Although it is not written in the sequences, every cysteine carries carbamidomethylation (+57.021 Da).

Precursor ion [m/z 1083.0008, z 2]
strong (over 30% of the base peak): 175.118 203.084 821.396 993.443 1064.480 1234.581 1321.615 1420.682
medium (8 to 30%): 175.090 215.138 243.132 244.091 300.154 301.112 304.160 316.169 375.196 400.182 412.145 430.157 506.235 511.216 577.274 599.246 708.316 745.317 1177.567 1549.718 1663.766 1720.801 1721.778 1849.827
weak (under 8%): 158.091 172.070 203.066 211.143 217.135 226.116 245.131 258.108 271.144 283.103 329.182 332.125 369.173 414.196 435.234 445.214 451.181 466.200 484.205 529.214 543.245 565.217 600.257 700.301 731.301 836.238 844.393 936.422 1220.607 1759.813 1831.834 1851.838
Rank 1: AMIEGNEVSGIAGDLMAMAER (prob. 99%)
Mods: none | Monoisotopic mass: 2163.9963 Da | Matched intensity: 85% | Bond coverage: 19 of 20 | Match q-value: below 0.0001 | Organism: Nitrospira moscoviensis | Measured neutral mass: 2163.987 Da
Annotated peaks: 158.09 -> y1-NH3; 172.07 -> internal-GN; 175.09 -> a2; 175.12 -> y1; 203.08 -> b2; 215.14 -> internal-IE-CO; 217.14 -> internal-MI-CO; 243.13 -> internal-IE; 244.09 -> internal-NE; 245.13 -> internal-MI; 283.10 -> internal-EGN-H2O; 300.15 -> internal-IEG; 301.11 -> internal-EGN; 304.16 -> y2; 316.17 -> b3; 329.18 -> internal-SGIA; 332.13 -> internal-MAE; 375.20 -> y3; 400.18 -> internal-GNEV; 414.20 -> internal-IEGN; 430.16 -> internal-EGNE; 445.21 -> b4; 506.24 -> y4; 577.27 -> y5; 599.25 -> b6-NH3; 708.32 -> y6; 745.32 -> b7; 821.40 -> y7; 936.42 -> y8; 993.44 -> y9; 1064.48 -> y10; 1177.57 -> y11; 1234.58 -> y12; 1321.62 -> y13; 1420.68 -> y14; 1549.72 -> y15; 1663.77 -> y16; 1720.80 -> y17; 1831.83 -> y18-H2O; 1849.83 -> y18

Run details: Biological source: Nitrospira moscoviensis. The sample: run type: fraction series; strain: M-1; genome: NZ_CP011801.1; material: cells; medium: NOB mineral salts medium with nitrite; setting: membrane bioreactor, steady state; extract: soluble protein fraction, high pH reversed-phase fractionated; fraction: high pH fraction 6. The peptides come from proteins digested with trypsin. The peptides were measured on Q Exactive.